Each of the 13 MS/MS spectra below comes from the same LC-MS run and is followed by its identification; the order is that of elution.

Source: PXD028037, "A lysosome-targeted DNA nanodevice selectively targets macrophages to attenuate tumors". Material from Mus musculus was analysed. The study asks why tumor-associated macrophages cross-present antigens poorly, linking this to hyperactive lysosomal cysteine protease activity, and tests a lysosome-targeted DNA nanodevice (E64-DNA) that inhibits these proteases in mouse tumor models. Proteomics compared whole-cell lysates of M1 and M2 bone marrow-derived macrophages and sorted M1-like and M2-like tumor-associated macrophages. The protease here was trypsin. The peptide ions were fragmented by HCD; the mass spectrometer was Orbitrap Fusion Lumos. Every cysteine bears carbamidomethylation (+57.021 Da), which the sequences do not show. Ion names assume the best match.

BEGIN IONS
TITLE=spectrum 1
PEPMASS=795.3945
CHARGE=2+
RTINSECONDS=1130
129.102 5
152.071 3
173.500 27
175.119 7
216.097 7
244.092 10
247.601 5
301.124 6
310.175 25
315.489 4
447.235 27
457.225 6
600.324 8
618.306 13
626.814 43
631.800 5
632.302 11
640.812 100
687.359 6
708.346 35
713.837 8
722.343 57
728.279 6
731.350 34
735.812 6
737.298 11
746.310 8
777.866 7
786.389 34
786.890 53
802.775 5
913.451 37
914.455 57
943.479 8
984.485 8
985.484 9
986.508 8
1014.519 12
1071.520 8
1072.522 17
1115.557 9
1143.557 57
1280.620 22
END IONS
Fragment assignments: 129.102 -> y(1)-H2O, 216.097 -> QS internal, 310.175 -> y(2), 447.235 -> y(3), 600.324 -> b(4), 631.800 -> b(11)-H2O++, 632.302 -> b(11)-NH3++, 640.812 -> b(11)++, 708.346 -> y(12)-H2O++, 713.837 -> b(12)-NH3++, 722.343 -> b(12)++, 786.389 -> prec-H2O++, 786.890 -> prec-NH3++, 943.479 -> b(8), 1014.519 -> b(9), 1115.557 -> a(10), 1143.557 -> b(10), 1280.620 -> b(11)
Suggested sequence: RKWEQSGAAEHYK
Est. probability: 98%
Monoisotopic mass: 1588.7746 Da | Share of listed intensity explained: 58% | Protein: H-2 class I histocompatibility antigen, D-B alpha chain (H2-D1, P01899)
Likely also present: NEGSESAPEGQAQQR, 2+, precursor 794.35. Ions: 175.119 -> y(1), 244.092 -> b(2), 687.359 -> y(6), 913.451 -> y(8), 984.485 -> y(9), 1071.520 -> y(10)

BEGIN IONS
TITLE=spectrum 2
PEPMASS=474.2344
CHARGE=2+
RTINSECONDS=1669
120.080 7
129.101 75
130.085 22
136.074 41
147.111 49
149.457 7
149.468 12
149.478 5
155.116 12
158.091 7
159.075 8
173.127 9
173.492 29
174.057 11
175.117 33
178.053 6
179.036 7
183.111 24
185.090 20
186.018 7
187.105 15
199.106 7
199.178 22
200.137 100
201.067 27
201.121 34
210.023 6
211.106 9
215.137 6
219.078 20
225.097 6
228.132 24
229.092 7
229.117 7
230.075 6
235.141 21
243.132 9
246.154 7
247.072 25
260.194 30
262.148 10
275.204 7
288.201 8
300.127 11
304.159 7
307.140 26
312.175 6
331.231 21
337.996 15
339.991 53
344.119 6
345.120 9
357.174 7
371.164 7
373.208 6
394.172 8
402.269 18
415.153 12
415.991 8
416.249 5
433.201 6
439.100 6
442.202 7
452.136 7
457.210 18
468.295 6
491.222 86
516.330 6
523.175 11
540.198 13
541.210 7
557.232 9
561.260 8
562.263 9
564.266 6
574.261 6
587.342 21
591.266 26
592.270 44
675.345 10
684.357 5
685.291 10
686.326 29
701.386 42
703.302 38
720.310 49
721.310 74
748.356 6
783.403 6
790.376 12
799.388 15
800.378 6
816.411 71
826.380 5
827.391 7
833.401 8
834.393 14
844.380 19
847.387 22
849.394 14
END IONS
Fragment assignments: 129.101 -> y(1)-H2O, 130.085 -> y(1)-NH3, 147.111 -> y(1), 219.078 -> a(2), 247.072 -> b(2), 260.194 -> y(2), 331.231 -> y(3), 402.269 -> y(4), 587.342 -> y(6), 684.357 -> y(7)-NH3, 701.386 -> y(7), 799.388 -> y(8)-NH3, 816.411 -> y(8)
Suggested sequence: MDNNAAAIK
Est. probability: 99%
Monoisotopic mass: 946.4542 Da | Share of listed intensity explained: 23% | Protein: Ubiquitin-protein ligase E3A (Ube3a, O08759)
Likely also present: NLETPSCK, 2+, precursor 474.73. Ions: 228.132 -> b(2), 307.140 -> y(2), 357.174 -> b(3), 394.172 -> y(3), 491.222 -> y(4), 592.270 -> y(5), 721.310 -> y(6), 834.393 -> y(7)

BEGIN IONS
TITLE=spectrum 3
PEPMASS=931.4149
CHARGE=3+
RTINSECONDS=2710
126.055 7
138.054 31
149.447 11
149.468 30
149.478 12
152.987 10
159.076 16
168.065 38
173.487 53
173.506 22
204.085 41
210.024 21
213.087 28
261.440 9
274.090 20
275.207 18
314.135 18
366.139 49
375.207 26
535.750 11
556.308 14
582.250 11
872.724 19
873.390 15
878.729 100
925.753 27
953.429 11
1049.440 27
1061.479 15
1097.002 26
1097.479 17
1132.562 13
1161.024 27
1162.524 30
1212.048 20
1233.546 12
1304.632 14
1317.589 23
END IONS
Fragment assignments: 159.076 -> b(2), 275.207 -> y(2), 314.135 -> TPD internal, 582.250 -> b(7)-H2O, 878.729 -> y(26)+++, 925.753 -> prec-NH3+++, 953.429 -> y(18)++, 1049.440 -> y(9), 1061.479 -> y(20)++, 1097.002 -> y(21)++, 1161.024 -> y(23)++, 1162.524 -> y(10), 1233.546 -> y(11), 1317.589 -> y(26)++
Suggested sequence: GTPDTGAASEEKGDTAAALEDDNEGDKK
Est. probability: 90%
Monoisotopic mass: 2791.2268 Da | Share of listed intensity explained: 41% | Protein: Eukaryotic translation initiation factor 5B (Eif5b, Q05D44)

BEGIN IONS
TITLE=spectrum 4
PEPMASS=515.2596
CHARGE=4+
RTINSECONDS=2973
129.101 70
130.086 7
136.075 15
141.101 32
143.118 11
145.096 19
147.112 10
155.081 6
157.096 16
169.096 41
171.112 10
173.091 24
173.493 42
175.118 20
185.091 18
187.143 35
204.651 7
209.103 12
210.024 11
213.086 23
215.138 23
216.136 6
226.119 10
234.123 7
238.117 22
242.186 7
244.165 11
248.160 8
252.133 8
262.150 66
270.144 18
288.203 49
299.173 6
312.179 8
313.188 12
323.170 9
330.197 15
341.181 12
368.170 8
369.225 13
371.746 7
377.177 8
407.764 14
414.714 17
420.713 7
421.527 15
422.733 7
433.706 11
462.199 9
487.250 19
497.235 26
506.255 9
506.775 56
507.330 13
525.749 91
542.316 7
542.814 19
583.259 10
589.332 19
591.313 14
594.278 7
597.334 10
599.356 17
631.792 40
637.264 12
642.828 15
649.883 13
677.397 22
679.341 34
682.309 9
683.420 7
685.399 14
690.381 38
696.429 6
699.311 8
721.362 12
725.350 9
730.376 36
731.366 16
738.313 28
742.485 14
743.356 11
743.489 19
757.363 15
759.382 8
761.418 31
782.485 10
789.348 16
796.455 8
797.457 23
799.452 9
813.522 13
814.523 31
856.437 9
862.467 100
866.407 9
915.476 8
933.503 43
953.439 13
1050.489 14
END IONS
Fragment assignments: 175.118 -> y(1), 242.186 -> b(2), 252.133 -> PAT-H2O internal, 262.150 -> y(2), 270.144 -> PAT internal, 313.188 -> PSK internal, 377.177 -> y(3), 421.527 -> y(11)+++, 433.706 -> y(7)++, 507.330 -> b(5), 525.749 -> y(9)++, 583.259 -> y(10)++, 631.792 -> y(11)++, 637.264 -> y(5), 677.397 -> b(7)-H2O, 682.309 -> y(12)++, 738.313 -> y(6), 796.455 -> b(8), 866.407 -> y(7), 953.439 -> y(8), 1050.489 -> y(9)
Suggested sequence: KLPPATSTPDPSKTEMDSR
Est. probability: 99%
Monoisotopic mass: 2057.0099 Da | Share of listed intensity explained: 23% | Protein: SH3 domain-containing kinase-binding protein 1 (Sh3kbp1, Q8R550)

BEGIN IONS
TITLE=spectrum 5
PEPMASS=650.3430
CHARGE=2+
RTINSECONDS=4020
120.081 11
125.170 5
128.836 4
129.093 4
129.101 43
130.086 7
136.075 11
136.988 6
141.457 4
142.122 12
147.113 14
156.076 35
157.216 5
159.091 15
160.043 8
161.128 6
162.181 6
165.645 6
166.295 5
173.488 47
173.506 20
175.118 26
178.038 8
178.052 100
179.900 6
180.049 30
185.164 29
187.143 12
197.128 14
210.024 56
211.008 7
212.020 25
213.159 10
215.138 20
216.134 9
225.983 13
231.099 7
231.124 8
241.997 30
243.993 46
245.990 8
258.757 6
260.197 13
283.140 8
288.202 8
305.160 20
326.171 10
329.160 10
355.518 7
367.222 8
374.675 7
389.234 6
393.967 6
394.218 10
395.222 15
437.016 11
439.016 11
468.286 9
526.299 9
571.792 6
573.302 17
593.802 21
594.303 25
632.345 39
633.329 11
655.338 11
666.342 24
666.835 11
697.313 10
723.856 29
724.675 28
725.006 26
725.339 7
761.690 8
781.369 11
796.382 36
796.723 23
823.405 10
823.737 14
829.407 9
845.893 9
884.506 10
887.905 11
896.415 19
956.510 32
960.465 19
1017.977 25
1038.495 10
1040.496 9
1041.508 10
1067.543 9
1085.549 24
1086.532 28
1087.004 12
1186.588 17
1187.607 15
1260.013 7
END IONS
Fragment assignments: 129.101 -> y(1)-H2O, 130.086 -> y(1)-NH3, 147.113 -> y(1), 187.143 -> a(2), 197.128 -> b(2)-H2O, 215.138 -> b(2), 260.197 -> y(2), 326.171 -> b(3)-H2O, 389.234 -> y(3), 526.299 -> y(4), 593.802 -> y(10)++, 594.303 -> y(10)++ iso1, 655.338 -> y(5), 956.510 -> y(8), 1040.496 -> b(9), 1041.508 -> b(9) iso1, 1067.543 -> y(9)-H2O, 1085.549 -> y(9), 1186.588 -> y(10)
Suggested sequence: ITESTLEHELK
Est. probability: 90%
Monoisotopic mass: 1298.6718 Da | Share of listed intensity explained: 20% | Protein: Dedicator of cytokinesis protein 8 (Dock8, Q8C147)

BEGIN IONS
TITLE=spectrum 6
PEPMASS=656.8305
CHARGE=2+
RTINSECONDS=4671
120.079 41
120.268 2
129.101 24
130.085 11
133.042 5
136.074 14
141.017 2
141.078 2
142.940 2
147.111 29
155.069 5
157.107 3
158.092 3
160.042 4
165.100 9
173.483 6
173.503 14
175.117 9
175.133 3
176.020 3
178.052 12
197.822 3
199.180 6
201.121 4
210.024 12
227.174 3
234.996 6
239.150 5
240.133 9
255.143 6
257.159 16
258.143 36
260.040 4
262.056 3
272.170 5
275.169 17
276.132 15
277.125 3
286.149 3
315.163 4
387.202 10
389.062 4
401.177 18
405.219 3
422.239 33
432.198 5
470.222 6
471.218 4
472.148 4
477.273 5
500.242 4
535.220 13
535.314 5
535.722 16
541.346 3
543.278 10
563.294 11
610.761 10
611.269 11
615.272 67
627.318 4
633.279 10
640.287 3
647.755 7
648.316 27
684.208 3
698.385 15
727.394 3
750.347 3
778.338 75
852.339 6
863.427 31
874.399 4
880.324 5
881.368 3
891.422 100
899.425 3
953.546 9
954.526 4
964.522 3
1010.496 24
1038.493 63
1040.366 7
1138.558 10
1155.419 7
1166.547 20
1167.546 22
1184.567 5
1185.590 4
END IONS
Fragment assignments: 120.079 -> imm F, 129.101 -> y(1)-H2O, 130.085 -> y(1)-NH3, 136.074 -> imm Y, 147.111 -> y(1), 257.159 -> y(2)-H2O, 258.143 -> y(2)-NH3, 275.169 -> y(2), 276.132 -> FQ internal, 286.149 -> b(2), 401.177 -> b(3), 405.219 -> y(3)-NH3, 422.239 -> y(3), 500.242 -> b(4), 535.314 -> y(4), 615.272 -> b(5), 648.316 -> prec-NH3++, 698.385 -> y(5), 778.338 -> b(6), 863.427 -> a(7), 874.399 -> b(7)-NH3, 891.422 -> b(7), 1010.496 -> y(8)-NH3, 1038.493 -> b(8), 1138.558 -> y(9)-H2O, 1166.547 -> b(9), 1167.546 -> b(9) iso1
Suggested sequence: REDVDYIFQK
Est. probability: 99%
Monoisotopic mass: 1311.6459 Da | Share of listed intensity explained: 67% | Protein: Macrophage metalloelastase (Mmp12, P34960)

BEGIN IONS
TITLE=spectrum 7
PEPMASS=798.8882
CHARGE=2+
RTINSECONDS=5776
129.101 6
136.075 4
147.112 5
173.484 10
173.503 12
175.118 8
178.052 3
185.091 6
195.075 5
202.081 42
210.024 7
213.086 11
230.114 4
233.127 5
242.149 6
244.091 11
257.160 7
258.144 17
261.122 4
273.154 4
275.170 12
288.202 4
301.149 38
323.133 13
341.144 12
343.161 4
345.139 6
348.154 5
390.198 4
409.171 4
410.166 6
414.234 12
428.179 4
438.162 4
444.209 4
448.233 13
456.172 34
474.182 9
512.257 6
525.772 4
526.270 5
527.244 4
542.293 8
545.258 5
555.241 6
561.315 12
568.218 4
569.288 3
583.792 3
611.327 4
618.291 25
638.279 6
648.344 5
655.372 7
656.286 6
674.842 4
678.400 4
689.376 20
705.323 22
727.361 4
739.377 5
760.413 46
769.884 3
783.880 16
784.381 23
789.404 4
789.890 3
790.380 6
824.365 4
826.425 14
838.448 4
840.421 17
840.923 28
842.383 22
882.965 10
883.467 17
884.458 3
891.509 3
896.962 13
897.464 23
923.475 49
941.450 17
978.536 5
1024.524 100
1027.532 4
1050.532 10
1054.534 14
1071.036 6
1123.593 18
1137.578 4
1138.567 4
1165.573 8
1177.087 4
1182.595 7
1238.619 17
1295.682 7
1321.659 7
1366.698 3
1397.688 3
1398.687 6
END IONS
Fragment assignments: 136.075 -> imm Y, 175.118 -> y(1), 213.086 -> b(2)-H2O, 288.202 -> y(2), 341.144 -> b(3)-H2O, 343.161 -> QDV internal, 345.139 -> TQD internal, 444.209 -> TQDV internal, 448.233 -> y(3), 456.172 -> b(4)-H2O, 474.182 -> b(4), 555.241 -> b(5)-H2O, 561.315 -> y(4), 656.286 -> b(6)-H2O, 674.842 -> y(11)-H2O++, 689.376 -> y(5), 760.413 -> y(6), 790.380 -> prec-NH3++, 923.475 -> y(7), 1024.524 -> y(8), 1123.593 -> y(9), 1238.619 -> y(10)
Suggested sequence: ETQDVTYAQLCIR
Est. probability: 99%
Monoisotopic mass: 1595.7614 Da | Share of listed intensity explained: 36% | Protein: Leukocyte immunoglobulin-like receptor subfamily B member 4A (Lilrb4a, Q64281)
Likely also present: SNVLQIVHSPMDQK, 2+, precursor 798.41. Ions: 147.112 -> y(1), 202.081 -> b(2), 275.170 -> y(2), 301.149 -> b(3), 390.198 -> y(3), 414.234 -> b(4), 542.293 -> b(5), 618.291 -> y(5), 655.372 -> b(6), 705.323 -> y(6), 842.383 -> y(7), 891.509 -> b(8), 941.450 -> y(8), 978.536 -> b(9), 1054.534 -> y(9), 1182.595 -> y(10), 1295.682 -> y(11), 1321.659 -> b(12)

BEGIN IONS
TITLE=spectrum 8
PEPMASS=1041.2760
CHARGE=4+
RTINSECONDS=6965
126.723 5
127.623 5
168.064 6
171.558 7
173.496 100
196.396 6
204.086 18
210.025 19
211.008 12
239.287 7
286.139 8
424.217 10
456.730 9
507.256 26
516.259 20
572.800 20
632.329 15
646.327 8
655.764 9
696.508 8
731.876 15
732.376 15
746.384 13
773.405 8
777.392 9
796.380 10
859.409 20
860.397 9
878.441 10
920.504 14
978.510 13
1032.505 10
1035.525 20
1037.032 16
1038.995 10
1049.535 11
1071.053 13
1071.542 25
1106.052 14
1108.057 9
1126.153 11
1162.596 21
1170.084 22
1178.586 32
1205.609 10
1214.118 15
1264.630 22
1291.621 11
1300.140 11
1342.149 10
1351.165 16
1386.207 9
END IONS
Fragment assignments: 424.217 -> b(8)++, 516.259 -> b(10)-H2O++, 572.800 -> b(11)-H2O++, 632.329 -> b(12)++, 731.876 -> b(14)++, 732.376 -> b(14)++ iso1, 746.384 -> b(7), 773.405 -> b(15)-H2O++, 978.510 -> y(17)++, 1032.505 -> b(10)-NH3, 1035.525 -> y(18)++, 1037.032 -> prec-NH3++++, 1049.535 -> b(10), 1071.053 -> y(19)++, 1162.596 -> b(11), 1170.084 -> y(21)-NH3++, 1178.586 -> y(21)++, 1205.609 -> y(22)-NH3++, 1214.118 -> y(22)++, 1264.630 -> y(23)++, 1291.621 -> y(24)-NH3++, 1300.140 -> y(24)++, 1342.149 -> y(25)-NH3++, 1386.207 -> y(26)++
Suggested sequence: RTNTSSVTTTITQATATANTANTENSPQALHNSQFLLTR
Est. probability: 90%
Monoisotopic mass: 4161.0687 Da | Share of listed intensity explained: 47% | Protein: E3 ubiquitin-protein ligase KCMF1 (Kcmf1, Q80UY2)

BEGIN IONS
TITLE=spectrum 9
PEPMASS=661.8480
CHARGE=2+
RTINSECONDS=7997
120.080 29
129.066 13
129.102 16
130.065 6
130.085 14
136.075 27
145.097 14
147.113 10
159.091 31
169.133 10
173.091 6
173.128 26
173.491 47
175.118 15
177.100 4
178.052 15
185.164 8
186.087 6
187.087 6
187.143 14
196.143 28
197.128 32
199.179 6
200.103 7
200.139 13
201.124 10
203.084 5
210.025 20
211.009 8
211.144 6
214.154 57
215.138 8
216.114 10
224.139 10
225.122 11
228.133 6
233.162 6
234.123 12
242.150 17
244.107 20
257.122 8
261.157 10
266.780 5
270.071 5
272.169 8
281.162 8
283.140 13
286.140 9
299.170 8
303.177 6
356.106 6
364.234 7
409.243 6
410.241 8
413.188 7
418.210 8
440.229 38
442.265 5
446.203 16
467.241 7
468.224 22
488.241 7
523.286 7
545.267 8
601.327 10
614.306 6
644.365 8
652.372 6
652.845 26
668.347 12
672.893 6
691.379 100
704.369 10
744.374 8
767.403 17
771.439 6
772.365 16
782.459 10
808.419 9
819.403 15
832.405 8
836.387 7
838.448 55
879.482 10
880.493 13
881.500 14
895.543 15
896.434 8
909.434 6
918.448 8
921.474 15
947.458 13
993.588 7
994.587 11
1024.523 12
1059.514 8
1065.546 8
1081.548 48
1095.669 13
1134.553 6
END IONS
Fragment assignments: 120.080 -> imm F, 129.102 -> y(1)-H2O, 130.085 -> y(1)-NH3, 136.075 -> imm Y, 147.113 -> y(1), 159.091 -> imm W, 214.154 -> a(2), 224.139 -> b(2)-H2O, 225.122 -> b(2)-NH3, 242.150 -> b(2), 281.162 -> b(3)-H2O, 283.140 -> PAN internal, 299.170 -> b(3), 409.243 -> y(3), 446.203 -> PANY internal, 467.241 -> b(4)-H2O, 468.224 -> b(4)-NH3, 523.286 -> y(4), 545.267 -> PANYV internal, 614.306 -> b(5)-H2O, 652.845 -> prec-H2O++, 691.379 -> y(6), 838.448 -> y(7), 896.434 -> b(8)-H2O, 1024.523 -> y(8), 1059.514 -> b(9)-H2O, 1081.548 -> y(9)
Suggested sequence: QIGWFPANYVK
Est. probability: 99%
Monoisotopic mass: 1321.6819 Da | Share of listed intensity explained: 42% | Protein: Intersectin-1 (Itsn1, Q9Z0R4)

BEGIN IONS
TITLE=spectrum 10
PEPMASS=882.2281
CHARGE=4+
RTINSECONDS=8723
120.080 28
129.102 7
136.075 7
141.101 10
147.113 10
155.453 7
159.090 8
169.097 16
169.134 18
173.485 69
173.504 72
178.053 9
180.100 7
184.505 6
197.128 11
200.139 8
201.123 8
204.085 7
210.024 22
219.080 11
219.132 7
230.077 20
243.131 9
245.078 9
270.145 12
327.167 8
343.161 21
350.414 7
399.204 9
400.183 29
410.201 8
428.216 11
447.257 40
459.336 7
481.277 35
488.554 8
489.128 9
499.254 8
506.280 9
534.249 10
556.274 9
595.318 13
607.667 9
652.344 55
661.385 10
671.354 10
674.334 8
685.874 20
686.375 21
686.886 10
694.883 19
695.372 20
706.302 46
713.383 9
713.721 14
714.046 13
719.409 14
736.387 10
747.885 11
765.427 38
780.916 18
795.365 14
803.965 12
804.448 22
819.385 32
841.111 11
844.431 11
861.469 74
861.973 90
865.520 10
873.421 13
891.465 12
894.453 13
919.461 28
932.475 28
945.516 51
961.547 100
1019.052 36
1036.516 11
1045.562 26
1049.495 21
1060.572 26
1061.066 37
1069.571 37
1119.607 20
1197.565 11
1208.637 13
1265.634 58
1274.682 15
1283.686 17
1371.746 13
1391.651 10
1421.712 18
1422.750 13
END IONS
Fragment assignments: 120.080 -> imm F, 129.102 -> b(2)++, 136.075 -> imm Y, 270.145 -> TPA internal, 327.167 -> PATG internal, 428.216 -> PATGT internal, 481.277 -> y(9)++, 595.318 -> y(5), 652.344 -> y(6), 661.385 -> b(11)++, 685.874 -> y(14)-H2O++, 686.375 -> y(14)-NH3++, 694.883 -> y(14)++, 713.383 -> b(19)+++, 713.721 -> b(19)+++ iso1, 736.387 -> y(15)-H2O++, 765.427 -> y(7), 803.965 -> b(14)++, 861.469 -> b(15)++, 861.973 -> b(15)++ iso1, 945.516 -> b(17)++, 961.547 -> y(9), 1019.052 -> b(18)++, 1045.562 -> y(21)++, 1060.572 -> b(19)-H2O++, 1061.066 -> b(19)-NH3++, 1069.571 -> b(19)++, 1119.607 -> y(11), 1274.682 -> y(13)-NH3, 1371.746 -> y(14)-NH3
Suggested sequence: KKRPIHLSFDVDGLDPAFTPATGTPVLGGLSYR
Est. probability: 90%
Monoisotopic mass: 3524.8780 Da | Share of listed intensity explained: 45% | Protein: Arginase-1 (Arg1, Q61176)
Likely also present: NDLGVGYLLLGDNDSAK, 2+, precursor 882.44. Ions: 147.113 -> y(1), 230.077 -> b(2), 343.161 -> b(3), 400.183 -> b(4), 499.254 -> b(5), 534.249 -> y(5), 556.274 -> b(6), 706.302 -> y(7), 819.385 -> y(8), 932.475 -> y(9), 1265.634 -> y(12)

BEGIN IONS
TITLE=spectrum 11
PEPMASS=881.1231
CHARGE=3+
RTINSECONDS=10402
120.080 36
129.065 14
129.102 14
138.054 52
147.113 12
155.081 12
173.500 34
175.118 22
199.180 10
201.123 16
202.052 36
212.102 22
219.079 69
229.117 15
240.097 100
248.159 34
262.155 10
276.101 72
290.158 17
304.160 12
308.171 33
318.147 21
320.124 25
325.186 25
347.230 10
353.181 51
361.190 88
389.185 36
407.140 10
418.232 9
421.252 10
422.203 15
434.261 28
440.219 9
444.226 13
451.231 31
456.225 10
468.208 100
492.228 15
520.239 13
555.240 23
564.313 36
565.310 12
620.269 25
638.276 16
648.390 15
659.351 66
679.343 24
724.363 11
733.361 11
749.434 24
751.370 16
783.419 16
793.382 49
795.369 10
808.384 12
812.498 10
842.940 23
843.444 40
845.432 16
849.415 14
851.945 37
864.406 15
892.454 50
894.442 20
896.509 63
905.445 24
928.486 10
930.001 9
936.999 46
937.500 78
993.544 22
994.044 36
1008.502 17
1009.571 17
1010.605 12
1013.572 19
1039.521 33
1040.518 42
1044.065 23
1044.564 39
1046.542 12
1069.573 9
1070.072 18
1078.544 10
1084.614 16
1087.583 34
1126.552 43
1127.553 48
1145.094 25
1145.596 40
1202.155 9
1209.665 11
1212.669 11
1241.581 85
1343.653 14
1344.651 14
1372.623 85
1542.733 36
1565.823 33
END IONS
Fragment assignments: 120.080 -> imm F, 129.102 -> y(1)-H2O, 147.113 -> y(1), 212.102 -> a(2), 240.097 -> b(2), 248.159 -> y(2), 308.171 -> GIH internal, 325.186 -> a(3), 347.230 -> y(3), 353.181 -> b(3), 421.252 -> IGIH internal, 434.261 -> y(4), 468.208 -> b(4), 555.240 -> b(5), 638.276 -> b(6)-H2O, 648.390 -> y(6), 749.434 -> y(7), 751.370 -> b(7)-H2O, 783.419 -> y(14)++, 808.384 -> b(8)-H2O, 842.940 -> y(15)-H2O++, 843.444 -> y(15)-H2O++ iso1, 851.945 -> y(15)++, 896.509 -> y(8), 928.486 -> y(17)-NH3++, 936.999 -> y(17)++, 937.500 -> y(17)++ iso1, 993.544 -> y(18)++, 994.044 -> y(18)++ iso1, 1044.065 -> y(19)++, 1044.564 -> y(19)++ iso1, 1087.583 -> y(20)++, 1145.094 -> y(21)++, 1145.596 -> y(21)++ iso1, 1209.665 -> y(11), 1565.823 -> y(14)
Suggested sequence: [Gln->pyro-Glu]-QQLDSTIGIHPVCAEIFTTLSVTK
Est. probability: 99%
Monoisotopic mass: 2640.3469 Da | Share of listed intensity explained: 41% | Protein: Thioredoxin reductase 1, cytoplasmic (Txnrd1, Q9JMH6)

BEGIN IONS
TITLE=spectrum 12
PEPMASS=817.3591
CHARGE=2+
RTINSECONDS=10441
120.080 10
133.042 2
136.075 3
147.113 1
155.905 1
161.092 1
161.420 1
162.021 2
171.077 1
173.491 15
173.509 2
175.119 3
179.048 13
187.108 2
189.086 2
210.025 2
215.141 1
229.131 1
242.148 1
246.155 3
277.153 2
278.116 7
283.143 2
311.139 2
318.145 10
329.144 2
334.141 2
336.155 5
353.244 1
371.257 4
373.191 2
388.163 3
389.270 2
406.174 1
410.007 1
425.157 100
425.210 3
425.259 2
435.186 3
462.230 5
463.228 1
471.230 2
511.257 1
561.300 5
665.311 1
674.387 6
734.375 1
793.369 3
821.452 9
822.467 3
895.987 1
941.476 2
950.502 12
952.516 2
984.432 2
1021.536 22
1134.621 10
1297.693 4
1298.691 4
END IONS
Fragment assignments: 120.080 -> imm F, 133.042 -> imm C(cam), 179.048 -> y(1), 278.116 -> y(2), 334.141 -> b(3), 388.163 -> y(3)-H2O, 406.174 -> y(3), 435.186 -> b(4)
Suggested sequence: AFDTMVTSMMIQVC
Est. probability: 90%
Monoisotopic mass: 1632.7020 Da | Share of listed intensity explained: 13% | Protein: Trafficking protein particle complex subunit 2-like protein (Trappc2l, Q9JME7)
Likely also present: TSFYLAEFLVSEAR, 2+, precursor 816.92. Ions: 175.119 -> y(1), 189.086 -> b(2), 246.155 -> y(2), 336.155 -> b(3), 462.230 -> y(4), 561.300 -> y(5), 821.452 -> y(7)

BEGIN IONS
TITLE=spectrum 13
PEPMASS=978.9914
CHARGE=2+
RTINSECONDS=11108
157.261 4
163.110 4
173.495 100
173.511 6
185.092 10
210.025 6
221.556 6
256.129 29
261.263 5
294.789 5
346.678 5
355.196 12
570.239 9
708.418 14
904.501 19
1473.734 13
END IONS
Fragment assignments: 185.092 -> b(2), 256.129 -> b(3), 355.196 -> b(4), 570.239 -> PEVED internal, 904.501 -> y(7), 1473.734 -> y(12)
Suggested sequence: [Acetyl]-AAAVEPEVEDPLWSFVR
Est. probability: 90%
Monoisotopic mass: 1955.9629 Da | Share of listed intensity explained: 37% | Protein: Protein N-lysine methyltransferase METTL21D (Vcpkmt, Q8C436)